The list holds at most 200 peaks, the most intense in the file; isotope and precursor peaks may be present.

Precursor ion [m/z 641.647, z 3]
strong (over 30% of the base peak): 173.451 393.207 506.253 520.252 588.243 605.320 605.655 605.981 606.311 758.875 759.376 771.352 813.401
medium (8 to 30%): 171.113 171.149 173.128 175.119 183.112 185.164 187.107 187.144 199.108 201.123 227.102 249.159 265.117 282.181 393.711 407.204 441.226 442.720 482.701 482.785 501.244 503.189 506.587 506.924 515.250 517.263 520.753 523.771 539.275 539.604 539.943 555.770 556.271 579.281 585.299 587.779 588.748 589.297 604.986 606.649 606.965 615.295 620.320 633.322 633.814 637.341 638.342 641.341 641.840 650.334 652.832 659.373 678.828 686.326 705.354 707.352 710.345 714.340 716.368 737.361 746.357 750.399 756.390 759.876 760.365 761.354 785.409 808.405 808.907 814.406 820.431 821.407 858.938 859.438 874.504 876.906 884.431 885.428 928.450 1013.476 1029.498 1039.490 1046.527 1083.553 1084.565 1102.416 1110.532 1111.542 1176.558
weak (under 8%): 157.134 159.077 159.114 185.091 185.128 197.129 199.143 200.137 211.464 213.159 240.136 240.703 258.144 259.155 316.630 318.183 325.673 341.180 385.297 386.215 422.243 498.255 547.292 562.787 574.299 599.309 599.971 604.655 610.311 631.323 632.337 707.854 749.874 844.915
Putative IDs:
- VAHREGYPEIGM(ox)YWAK 99%
Modified residues: oxidation on M12; Share of listed intensity explained: 27%; Organism: Enterocloster citroniae; Measured neutral mass: 1921.919 Da; Residues whose order the peaks leave open: V1-A2, H3-G6, W14-K16
Peaks accounted for: 714.340: y5 | 771.352: y6 | 884.431: y7 | 442.720: y7²⁺ | 1013.476: y8 | 1110.532: y9 | 555.770: y9²⁺ | 876.906: y14²⁺ | 171.113: b2 | 650.334: b6 | 325.673: b6²⁺ | 813.401: b7 | 407.204: b7²⁺ | 1039.490: b9 | 520.252: b9²⁺ | 678.828: b12²⁺ | 760.365: b13²⁺ | 201.123: y2-NH3 | 707.352: y6-CH4SO | 820.431: y7-CH4SO | 1046.527: y9-CH4SO | 523.771: y9-CH4SO²⁺ | 844.915: y14-CH4SO²⁺ | 632.337: b6-H2O | 633.322: b6-NH3 | 785.409: a7 | 520.753: b9²⁺ 13C | 556.271: y9²⁺ 13C | 814.406: b7 13C | 885.428: y7 13C | 1111.542: y9 13C

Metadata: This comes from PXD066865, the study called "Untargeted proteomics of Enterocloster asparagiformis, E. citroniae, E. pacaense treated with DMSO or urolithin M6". Sample details: material: cell lysate; treatment: vehicle (DMSO); time: 4 h. Digestion: trypsin. The measurements were made on Orbitrap Fusion.